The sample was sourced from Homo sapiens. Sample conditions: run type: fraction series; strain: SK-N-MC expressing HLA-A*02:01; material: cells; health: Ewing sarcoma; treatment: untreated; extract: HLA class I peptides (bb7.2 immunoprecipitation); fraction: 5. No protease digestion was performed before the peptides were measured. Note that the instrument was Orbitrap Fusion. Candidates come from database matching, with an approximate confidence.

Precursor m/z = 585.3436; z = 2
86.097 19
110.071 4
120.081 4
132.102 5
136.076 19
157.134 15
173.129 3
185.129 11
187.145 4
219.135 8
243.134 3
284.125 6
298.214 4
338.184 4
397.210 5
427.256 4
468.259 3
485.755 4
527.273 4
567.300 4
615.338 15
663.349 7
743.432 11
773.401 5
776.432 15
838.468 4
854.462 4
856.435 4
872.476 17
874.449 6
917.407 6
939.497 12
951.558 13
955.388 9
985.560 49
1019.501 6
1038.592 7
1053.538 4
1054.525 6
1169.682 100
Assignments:
immonium L/I	86.097
y1	132.102
a2	157.134
b2	185.129
y2	219.135
internal LE	243.134
internal PGE	284.125
b3	298.214
internal PGEL	397.210
b4	427.256
y6	615.338
y7	743.432
b8	838.468
y8-H2O	854.462
y8	872.476
b9	951.558
y9	985.560
b10	1038.592
p	1169.682
Peptide: ALLEKPGELSL [firm, 99%]
Modified residues: none; Molecular formula: C53H92N12O17; Share of listed intensity explained: 70%; Source protein: S1 RNA-binding domain-containing protein 1 (SRBD1, Q8N5C6); Position in protein: 338-348; Observed mass: 1168.673 Da; Order taken from the database: A1-L2, P6-E8
Likely also present: SLHPDLIYNV, 2+, precursor 585.81. Ions: b3 338.184, b6 663.349, b7 776.432, b8 939.497, b9 1053.538